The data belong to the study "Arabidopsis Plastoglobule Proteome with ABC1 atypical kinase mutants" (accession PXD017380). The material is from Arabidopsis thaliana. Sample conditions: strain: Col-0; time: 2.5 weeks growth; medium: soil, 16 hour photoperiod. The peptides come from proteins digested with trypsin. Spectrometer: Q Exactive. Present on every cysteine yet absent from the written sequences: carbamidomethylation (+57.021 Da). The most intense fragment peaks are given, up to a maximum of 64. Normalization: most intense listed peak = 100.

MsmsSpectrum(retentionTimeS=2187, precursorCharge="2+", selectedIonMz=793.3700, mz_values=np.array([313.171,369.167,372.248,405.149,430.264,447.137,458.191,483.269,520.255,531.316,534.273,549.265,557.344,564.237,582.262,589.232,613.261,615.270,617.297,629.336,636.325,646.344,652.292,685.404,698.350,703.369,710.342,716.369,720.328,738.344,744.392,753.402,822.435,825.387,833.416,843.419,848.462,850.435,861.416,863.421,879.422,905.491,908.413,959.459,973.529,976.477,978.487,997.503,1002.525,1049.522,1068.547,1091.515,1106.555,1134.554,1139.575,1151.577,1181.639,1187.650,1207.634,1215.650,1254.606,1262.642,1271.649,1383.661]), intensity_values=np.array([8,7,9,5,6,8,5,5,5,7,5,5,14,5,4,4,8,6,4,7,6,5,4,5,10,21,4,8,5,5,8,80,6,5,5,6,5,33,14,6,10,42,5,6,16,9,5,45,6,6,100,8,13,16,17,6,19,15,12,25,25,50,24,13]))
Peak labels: {"430.26": "y4", "531.32": "y5 +T", "646.34": "y6 +D", "703.37": "y7 +G", "850.44": "y8 +F", "997.50": "y9 +F", "1068.55": "y10 +A", "1139.58": "y11 +A", "1254.61": "y12 +D", "1383.66": "y13 +E", "589.23": "b6"}
Sequences that fit:
- MAEDAAFFGDTVPSK [very high]
Mods: none; Theoretical neutral mass: 1584.7130 Da; Mass error: +7.8 ppm; Backbone bonds with an ion: 10 of 14; Source protein: Hexokinase-1 (HXK1, Q42525); Measured neutral mass: 1584.725 Da